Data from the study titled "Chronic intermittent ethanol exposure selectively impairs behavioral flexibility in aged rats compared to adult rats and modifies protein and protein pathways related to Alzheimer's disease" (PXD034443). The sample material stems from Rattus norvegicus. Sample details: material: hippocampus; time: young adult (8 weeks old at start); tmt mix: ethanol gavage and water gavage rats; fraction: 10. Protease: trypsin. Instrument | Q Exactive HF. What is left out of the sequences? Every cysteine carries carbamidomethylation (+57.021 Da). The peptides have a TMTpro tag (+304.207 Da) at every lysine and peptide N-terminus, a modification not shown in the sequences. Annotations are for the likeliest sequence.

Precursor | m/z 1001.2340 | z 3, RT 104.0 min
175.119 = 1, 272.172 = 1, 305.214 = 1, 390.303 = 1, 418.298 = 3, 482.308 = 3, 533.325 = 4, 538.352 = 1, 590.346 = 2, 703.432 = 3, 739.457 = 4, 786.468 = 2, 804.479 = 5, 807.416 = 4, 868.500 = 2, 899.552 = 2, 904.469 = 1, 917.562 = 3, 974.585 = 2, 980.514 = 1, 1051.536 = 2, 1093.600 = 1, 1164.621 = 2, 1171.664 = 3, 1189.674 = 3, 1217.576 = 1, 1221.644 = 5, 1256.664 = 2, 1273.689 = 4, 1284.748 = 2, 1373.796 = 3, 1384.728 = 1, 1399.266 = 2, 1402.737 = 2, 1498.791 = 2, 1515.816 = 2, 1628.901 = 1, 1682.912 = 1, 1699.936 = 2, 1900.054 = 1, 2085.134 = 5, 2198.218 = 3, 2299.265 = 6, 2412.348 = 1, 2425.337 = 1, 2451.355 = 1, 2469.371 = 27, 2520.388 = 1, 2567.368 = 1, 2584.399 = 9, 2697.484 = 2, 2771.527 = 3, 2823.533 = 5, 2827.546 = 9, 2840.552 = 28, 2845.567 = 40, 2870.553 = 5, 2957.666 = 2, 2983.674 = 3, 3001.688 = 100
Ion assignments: 175.119: y_1; 272.172: y_2; 482.308: y_4; 739.457: y_6; 868.500: y_7; 1273.689: y_10; 1402.737: y_11; 1515.816: y_12; 1628.901: y_13; 1699.936: y_14; 1900.054: y_16; 2085.134: y_18; 2198.218: y_19; 2299.265: y_20; 2412.348: y_21; 2469.371: y_22; 2584.399: y_23; 418.298: b_1; 533.325: b_2; 590.346: b_3; 703.432: b_4; 804.479: b_5; 917.562: b_6; 974.585: b_7; 1189.674: b_9; 1373.796: b_11; 2520.388: b_20; 980.514: y_8-NH3; 1093.600: y_9-NH3; 1256.664: y_10-NH3; 1384.728: y_11-H2O; 1498.791: y_12-NH3; 1682.912: y_14-NH3; 2451.355: y_22-H2O; 2567.368: y_23-NH3; 786.468: b_5-H2O; 899.552: b_6-H2O; 1171.664: b_9-H2O; 1284.748: b_10-H2O; 390.303: a_1; 3001.688: p; 305.214: cleaved tag
Call: IDGITIGQSLAILEYLEETRPIPR (0.99)
PTMs: only the fixed ones | Intensity explained: 66% | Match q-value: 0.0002 | Order taken from the database: Y15-E17, T19-R20, P21-I22
Likely co-fragmented peptide: TGQTDPFLGMMMGLGGGMDFDSK, 3+, precursor 1001.15. Ions: 538.352: y_2; 807.416: b_5; 904.469: b_6; 1051.536: b_7; 1164.621: b_8; 1217.576: y_9; 1221.644: b_9